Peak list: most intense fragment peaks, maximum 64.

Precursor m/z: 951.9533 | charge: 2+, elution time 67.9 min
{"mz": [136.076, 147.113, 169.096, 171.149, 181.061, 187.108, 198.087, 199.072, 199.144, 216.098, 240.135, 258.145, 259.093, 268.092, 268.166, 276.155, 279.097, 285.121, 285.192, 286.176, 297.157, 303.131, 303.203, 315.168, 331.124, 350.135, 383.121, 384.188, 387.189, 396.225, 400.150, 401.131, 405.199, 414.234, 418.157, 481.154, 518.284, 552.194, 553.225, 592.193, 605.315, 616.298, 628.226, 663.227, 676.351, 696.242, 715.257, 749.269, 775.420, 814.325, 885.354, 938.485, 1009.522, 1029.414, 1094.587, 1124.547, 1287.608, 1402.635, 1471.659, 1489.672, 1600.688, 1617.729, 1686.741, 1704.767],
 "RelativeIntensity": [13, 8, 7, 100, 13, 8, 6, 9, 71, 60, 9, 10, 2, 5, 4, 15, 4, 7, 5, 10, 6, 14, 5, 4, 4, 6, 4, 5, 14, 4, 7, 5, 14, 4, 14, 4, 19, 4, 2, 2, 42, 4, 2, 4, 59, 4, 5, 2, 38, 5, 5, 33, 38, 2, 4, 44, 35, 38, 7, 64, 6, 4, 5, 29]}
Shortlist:
- VVSQSDYDAYVASLEEK (prob. 0.99)
Modifications: none
Calculated mass: 1901.8895 Da
Error: +1.4 ppm
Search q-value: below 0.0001
Neutral mass: 1901.892 Da
Residues the ladder does not order: none
Peaks accounted for: 171.149 a2, 199.144 b2, 1489.672 y13, 216.098 int. SQ, 676.351 y6, 1124.547 y10, 605.315 y5, 775.420 y7, 1402.635 y12, 1009.522 y9, 1287.608 y11, 938.485 y8, 1704.767 y15, 518.284 y4, 276.155 y2, 418.157 int. SQSD, 387.189 y3-H2O, 405.199 y3, 303.131 int. SQS, 136.076 immonium Y, 258.145 y2-H2O, 286.176 b3, 187.108 int. VS, 147.113 y1, 1471.659 y13-H2O, 169.096 int. VS-H2O, 285.121 int. SQS-H2O, 297.157 int. VSQ-H2O, 198.087 int. SQ-H2O, 350.135 int. YDA, 1686.741 y15-H2O, 481.154 int. SDYD, 315.168 int. VSQ, 331.124 int. QSD, 414.234 b4, 616.298 b6, 1617.729 y14, 268.166 b3-H2O, 396.225 b4-H2O, 279.097 int. DY, 259.093 int. EE

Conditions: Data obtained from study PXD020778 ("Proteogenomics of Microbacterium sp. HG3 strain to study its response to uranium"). Sample from Microbacterium sp. Sample details: strain: HG3. For digestion, trypsin was used. The instrument was Q Exactive HF.